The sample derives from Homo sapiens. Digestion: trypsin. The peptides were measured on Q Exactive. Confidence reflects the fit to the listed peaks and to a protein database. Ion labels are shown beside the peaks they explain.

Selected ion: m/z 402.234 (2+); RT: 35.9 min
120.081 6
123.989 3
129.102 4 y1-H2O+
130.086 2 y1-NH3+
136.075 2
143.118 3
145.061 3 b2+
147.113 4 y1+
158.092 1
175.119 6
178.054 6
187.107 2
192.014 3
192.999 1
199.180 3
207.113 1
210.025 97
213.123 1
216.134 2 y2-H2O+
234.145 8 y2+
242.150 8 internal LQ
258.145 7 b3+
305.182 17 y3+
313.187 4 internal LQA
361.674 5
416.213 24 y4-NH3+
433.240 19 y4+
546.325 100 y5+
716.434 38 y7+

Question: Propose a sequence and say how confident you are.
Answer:
  SGLLQASK, 0.99